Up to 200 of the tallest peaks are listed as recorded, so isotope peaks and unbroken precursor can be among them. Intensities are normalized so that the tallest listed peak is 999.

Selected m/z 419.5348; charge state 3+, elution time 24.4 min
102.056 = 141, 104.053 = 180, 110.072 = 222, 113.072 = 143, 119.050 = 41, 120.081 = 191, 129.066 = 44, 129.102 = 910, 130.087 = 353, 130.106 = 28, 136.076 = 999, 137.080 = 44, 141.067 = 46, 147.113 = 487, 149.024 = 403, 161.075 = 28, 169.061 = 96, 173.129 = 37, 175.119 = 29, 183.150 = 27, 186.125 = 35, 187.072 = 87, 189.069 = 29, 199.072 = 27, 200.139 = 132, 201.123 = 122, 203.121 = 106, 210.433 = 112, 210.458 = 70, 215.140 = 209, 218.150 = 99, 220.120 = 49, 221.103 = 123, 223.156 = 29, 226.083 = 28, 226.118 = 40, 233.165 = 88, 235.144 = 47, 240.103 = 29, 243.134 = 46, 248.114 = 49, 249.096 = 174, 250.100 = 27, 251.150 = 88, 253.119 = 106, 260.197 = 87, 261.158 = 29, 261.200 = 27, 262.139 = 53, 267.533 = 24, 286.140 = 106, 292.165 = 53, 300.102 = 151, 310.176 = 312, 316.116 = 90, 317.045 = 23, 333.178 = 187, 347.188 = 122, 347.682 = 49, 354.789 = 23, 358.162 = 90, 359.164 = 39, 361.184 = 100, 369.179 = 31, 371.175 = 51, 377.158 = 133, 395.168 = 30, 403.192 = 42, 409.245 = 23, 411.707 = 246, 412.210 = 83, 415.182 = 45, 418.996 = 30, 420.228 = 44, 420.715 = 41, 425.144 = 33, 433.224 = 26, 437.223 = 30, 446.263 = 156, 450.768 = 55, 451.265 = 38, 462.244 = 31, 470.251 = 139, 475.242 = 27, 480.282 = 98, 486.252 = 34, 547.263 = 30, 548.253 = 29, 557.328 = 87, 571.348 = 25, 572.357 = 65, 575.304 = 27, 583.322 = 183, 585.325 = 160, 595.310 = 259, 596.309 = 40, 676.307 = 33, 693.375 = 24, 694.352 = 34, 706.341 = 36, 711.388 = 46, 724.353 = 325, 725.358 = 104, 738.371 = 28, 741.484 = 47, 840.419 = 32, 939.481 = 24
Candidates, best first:
  EGMVEQHIADK [99%]
Calculated monoisotopic mass: 1255.5867 Da | Mass error: -3.3 ppm | Share of listed intensity explained: 38% | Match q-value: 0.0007 | From protein: Selenide, water dikinase (selD, Q182I1) | Taxon: Clostridioides difficile | Measured neutral mass: 1255.583 Da | Stretches of unproven order: E1-G2
Identified fragments: 147.113 (y1), 262.139 (y2), 333.178 (y3), 446.263 (y4), 583.322 (y5), 292.165 (y5++), 711.388 (y6), 840.419 (y7), 939.481 (y8), 470.251 (y8++), 187.072 (b2), 129.102 (y1-H2O), 130.087 (y1-NH3), 693.375 (y6-H2O), 694.352 (y6-NH3), 347.188 (y6-H2O++), 347.682 (y6-NH3++), 411.707 (y7-H2O++), 169.061 (b2-H2O), 300.102 (b3-H2O), 102.056 (a1), 377.158 (internal-EQH-H2O), 395.168 (internal-EQH), 104.053 (imm M), 110.072 (imm H), 130.106 (y1-H2O 13C), 412.210 (y7-H2O++ 13C)

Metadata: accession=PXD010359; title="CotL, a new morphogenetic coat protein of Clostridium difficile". The analysed material came from Clostridioides difficile 630. Experimental condition: strain: 630; material: spores; extract: total spore proteins, urea 8 M. The proteins had been digested by trypsin. Which instrument and fragmentation? Q Exactive HF and HCD.